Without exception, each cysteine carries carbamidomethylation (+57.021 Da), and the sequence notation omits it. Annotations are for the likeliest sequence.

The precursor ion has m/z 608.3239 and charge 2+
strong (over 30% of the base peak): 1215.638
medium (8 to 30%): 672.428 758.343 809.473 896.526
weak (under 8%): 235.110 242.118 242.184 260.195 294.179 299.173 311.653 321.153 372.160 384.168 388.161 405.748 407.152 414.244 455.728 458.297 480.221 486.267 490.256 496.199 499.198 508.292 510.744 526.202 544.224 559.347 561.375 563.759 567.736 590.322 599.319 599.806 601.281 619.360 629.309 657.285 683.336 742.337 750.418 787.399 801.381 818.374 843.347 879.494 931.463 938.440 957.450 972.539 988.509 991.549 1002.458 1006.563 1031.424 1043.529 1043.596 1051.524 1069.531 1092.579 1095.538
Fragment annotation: 260.195 [y2 +IK]; 458.297 [y4 +PT]; 559.347 [y5 +T]; 672.428 [y6 +L]; 809.473 [y7 +H]; 896.526 [y8 +S]; 1043.596 [y9 +F]; 407.152 [b4]; 544.224 [b5 +H]; 758.343 [b7 +LT]; 1069.531 [b10 +PTI]; 242.184 [y2-H2O]; 879.494 [y8-NH3]; 526.202 [b5-H2O]; 938.440 [b9-H2O]; 1051.524 [b10-H2O]; 599.319 [p-H2O++]; 599.806 [p-NH3++]; 1215.638 [p]
Candidate: GDFSHLTPTIK
Assignment confidence: very strong
Elemental formula: C55H86N14O17
Monoisotopic mass: 1214.6295 Da
Intensity explained: 68%
Bonds covered: 8 of 10
From protein: RagB/SusD domain protein (Fjoh_0404, A5FMX2)
Taxon: Flavobacterium johnsoniae
Precursor neutral mass: 1214.633 Da
Specificity: one end was not made by the enzyme
Residues whose order the peaks leave open: G1-D2, P8-T9

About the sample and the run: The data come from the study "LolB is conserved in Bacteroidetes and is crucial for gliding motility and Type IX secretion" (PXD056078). The sample was obtained from Flavobacterium johnsoniae. Proteolysis was carried out with trypsin. MS/MS acquired on timsTOF Pro.